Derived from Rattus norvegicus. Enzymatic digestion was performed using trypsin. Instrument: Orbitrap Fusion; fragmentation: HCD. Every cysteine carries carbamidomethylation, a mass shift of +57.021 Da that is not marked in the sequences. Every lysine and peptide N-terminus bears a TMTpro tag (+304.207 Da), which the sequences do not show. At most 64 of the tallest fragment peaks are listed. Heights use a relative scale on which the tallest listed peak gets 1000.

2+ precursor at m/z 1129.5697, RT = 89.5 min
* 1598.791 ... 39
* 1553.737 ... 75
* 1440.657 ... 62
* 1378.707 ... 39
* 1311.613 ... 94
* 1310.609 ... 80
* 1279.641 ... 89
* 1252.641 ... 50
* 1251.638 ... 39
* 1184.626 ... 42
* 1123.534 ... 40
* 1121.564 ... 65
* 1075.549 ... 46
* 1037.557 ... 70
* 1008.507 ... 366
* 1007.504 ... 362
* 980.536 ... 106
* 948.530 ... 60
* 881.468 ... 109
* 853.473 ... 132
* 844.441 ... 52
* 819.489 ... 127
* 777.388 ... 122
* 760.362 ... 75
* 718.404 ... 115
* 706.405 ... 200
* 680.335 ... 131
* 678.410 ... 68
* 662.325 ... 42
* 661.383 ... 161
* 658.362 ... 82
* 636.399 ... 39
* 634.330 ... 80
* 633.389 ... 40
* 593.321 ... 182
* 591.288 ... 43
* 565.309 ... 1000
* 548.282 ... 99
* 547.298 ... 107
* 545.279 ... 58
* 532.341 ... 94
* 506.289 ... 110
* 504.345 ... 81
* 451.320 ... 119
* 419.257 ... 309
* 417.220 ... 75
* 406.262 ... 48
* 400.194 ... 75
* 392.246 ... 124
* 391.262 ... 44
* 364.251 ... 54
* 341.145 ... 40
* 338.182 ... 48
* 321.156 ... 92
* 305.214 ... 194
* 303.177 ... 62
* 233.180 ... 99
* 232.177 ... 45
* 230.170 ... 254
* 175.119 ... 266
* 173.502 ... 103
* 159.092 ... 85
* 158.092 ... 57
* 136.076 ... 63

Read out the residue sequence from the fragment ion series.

The neutral mass of the precursor (m/z 1129.5697, 2+) is 2257.125 Da.

Stepping through the y ions from the C-terminus, beginning from water plus a proton (19.018):
y1 175.119: +156.101 = R
y2 303.177: +128.058 = Q
y3 417.220: +114.043 = N
y4 545.279: +128.059 = Q
y5 658.362: +113.083 = L/I
y6 844.441: +186.079 = W
y7 1007.504: +163.063 = Y
y(n) 1310.609: +303.105 = an open gap
Going from the last y ion to the whole peptide (MH+): 947.52 = an open gap

b ladder as read from the N-terminus, with a proton (1.007) as the base:
b1 392.246: +391.239 = S with the terminal +304.21
b2 506.289: +114.043 = N
b3 593.321: +87.032 = S
b4 706.405: +113.084 = L/I
b5 819.489: +113.084 = L/I
b6 948.530: +129.041 = E
b(n) 1251.638: +303.108 = an open gap

Result: SNSLLE[303.108 Da]YWLQNQR, incomplete where a mass is shown. Mass does not tell L from I, so L stands for either.

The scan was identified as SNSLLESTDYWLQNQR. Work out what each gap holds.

STD accounts for the 303.108 gap (calc. 303.107).
Calculated mass 2257.130 Da; observed 2257.125 Da.

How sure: 99%
Matched peaks: 175.12 -> y1; 303.18 -> y2; 417.22 -> y3; 545.28 -> y4; 658.36 -> y5; 844.44 -> y6; 1007.50 -> y7; 1310.61 -> y10; 392.25 -> b1; 506.29 -> b2; 593.32 -> b3; 706.41 -> b4; 819.49 -> b5; 948.53 -> b6; 1251.64 -> b9; 158.09 -> y1-NH3; 400.19 -> y3-NH3; 364.25 -> a1; 678.41 -> a4; 591.29 -> internal YWLQ; 136.08 -> imm Y; 159.09 -> imm W; 305.21 -> whole tag; 1008.51 -> y7 13C; 1252.64 -> b9 13C; 1311.61 -> y10 13C